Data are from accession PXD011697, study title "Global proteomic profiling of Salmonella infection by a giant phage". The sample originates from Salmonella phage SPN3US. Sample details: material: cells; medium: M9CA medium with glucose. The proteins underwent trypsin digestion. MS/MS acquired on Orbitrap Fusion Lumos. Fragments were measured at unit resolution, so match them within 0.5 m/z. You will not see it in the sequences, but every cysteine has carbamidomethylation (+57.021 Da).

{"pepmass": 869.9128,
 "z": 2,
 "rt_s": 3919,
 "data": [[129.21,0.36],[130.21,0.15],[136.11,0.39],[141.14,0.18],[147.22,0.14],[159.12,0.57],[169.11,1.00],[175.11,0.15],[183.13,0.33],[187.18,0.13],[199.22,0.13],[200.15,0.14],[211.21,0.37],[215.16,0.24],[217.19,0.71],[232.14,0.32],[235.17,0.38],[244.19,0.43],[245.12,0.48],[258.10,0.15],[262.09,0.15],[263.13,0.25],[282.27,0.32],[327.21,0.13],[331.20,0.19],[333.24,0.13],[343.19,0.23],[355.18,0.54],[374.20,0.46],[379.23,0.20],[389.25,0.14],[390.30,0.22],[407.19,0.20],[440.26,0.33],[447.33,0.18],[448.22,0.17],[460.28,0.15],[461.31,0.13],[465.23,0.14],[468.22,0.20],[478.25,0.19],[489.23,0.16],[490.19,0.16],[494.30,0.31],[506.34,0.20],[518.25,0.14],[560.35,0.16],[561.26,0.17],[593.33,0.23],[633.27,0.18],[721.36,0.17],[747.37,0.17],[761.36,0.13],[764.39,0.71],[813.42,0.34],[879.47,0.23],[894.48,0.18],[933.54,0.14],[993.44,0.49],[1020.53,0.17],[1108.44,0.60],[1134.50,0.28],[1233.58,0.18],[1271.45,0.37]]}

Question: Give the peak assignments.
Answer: 175.11 = y1 | 232.14 = y2 | 331.20 = y3 | 494.30 = y4 | 593.33 = y5 | 764.39 = y7 | 879.47 = y8 | 993.44 = y9 | 1108.44 = y10 | 1271.45 = y11 | 813.42 = y14²⁺ | 211.21 = b2 | 282.27 = b3 | 468.22 = b4 | 215.16 = y2-NH3 | 747.37 = y7-NH3 | 183.13 = a2 | 440.26 = y8²⁺ or a4 | 136.11 = imm Y | 159.12 = imm W

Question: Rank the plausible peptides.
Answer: IPAWYDNDGNVYVGR
Match probability: 99%
Lower-ranked matches: none